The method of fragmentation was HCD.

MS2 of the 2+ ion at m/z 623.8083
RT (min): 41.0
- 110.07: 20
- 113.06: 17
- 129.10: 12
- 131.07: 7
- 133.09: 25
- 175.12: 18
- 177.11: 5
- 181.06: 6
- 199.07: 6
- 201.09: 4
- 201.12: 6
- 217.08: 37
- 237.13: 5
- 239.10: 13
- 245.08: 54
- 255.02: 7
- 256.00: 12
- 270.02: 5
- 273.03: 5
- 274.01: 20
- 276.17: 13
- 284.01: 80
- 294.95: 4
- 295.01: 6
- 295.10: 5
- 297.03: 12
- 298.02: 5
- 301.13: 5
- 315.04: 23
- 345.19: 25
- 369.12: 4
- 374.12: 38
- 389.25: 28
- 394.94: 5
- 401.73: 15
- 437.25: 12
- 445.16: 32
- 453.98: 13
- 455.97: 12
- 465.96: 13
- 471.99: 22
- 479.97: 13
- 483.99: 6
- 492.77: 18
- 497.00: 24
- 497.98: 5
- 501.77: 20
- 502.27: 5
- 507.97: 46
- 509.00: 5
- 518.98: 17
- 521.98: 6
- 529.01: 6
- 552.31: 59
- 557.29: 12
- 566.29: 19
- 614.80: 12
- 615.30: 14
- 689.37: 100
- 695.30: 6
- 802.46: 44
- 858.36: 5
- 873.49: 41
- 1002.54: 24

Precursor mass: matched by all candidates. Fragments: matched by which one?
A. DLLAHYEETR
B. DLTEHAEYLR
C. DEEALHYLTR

The answer is C.

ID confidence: almost certain, 99%
Peaks accounted for:
  175.12 y1
  276.17 y2
  389.25 y3
  552.31 y4
  689.37 y5
  345.19 y5^2
  802.46 y6
  401.73 y6^2
  873.49 y7
  437.25 y7^2
  1002.54 y8
  501.77 y8^2
  566.29 y9^2
  245.08 b2
  374.12 b3
  445.16 b4
  695.30 b6
  858.36 b7
  492.77 y8-18^2
  557.29 y9-18^2
  217.08 a2
  614.80 parent-18^2
  615.30 parent-17^2
  201.09 int. EA
  301.13 int. HY
  110.07 imm. H